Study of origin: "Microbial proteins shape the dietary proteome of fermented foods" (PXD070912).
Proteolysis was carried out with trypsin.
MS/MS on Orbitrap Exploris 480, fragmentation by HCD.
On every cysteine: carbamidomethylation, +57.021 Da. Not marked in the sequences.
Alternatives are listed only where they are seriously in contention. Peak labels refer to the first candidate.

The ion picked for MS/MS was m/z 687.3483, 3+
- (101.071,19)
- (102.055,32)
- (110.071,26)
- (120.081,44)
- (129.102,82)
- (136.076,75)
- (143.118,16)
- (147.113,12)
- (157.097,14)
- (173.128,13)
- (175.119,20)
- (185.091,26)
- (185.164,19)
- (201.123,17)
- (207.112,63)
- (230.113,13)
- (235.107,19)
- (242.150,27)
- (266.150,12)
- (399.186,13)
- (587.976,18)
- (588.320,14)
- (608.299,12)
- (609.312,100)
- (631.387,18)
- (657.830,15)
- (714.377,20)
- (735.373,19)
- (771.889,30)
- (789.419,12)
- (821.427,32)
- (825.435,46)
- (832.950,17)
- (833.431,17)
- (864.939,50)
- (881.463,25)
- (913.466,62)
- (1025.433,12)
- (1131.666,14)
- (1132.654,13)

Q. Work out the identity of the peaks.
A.
175.119: y1
825.435: y7
608.299: y10++
657.830: y11++
714.377: y12++
771.889: y13++
821.427: y14++
864.939: y15++
913.466: y16++
609.312: y16+++
235.107: b2
789.419: y14-CH4SO++
881.463: y16-CH4SO++
207.112: a2
157.097: int PS-CO
185.091: int PS
399.186: int PSVD
136.076: Imm-Y

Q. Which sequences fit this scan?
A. AYPSVDLVM(ox)DKPNGPVWR
Probability correct: 0.99